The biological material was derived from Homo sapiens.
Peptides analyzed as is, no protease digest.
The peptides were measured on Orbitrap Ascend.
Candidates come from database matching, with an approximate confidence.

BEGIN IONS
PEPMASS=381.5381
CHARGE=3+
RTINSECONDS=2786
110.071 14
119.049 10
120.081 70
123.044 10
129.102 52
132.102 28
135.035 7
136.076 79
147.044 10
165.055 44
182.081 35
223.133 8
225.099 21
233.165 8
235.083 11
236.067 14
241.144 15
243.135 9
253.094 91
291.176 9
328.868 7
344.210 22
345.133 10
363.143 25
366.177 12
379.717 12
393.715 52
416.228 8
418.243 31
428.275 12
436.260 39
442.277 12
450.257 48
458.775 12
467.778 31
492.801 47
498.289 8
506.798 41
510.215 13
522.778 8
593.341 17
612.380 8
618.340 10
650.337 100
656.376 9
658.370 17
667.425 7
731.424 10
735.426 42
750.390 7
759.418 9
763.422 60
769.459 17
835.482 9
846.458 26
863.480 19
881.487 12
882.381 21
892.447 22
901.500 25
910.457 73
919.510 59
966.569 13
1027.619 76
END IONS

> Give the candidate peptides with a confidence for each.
{"DHIQRIM[+15.9949]TL": "almost certain, 99%"}

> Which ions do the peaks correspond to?
* 110.071 = Imm-H
* 132.102 = y1
* 225.099 = a2
* 235.083 = b2-H2O
* 253.094 = b2
* 366.177 = b3
* 650.337 = b5
* 735.426 = a6
* 759.418 = y6-H2O
* 763.422 = b6
* 846.458 = b7-CH4SO
* 892.447 = b7-H2O
* 910.457 = b7

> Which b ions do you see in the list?
b2, b3, b5, b6 and b7.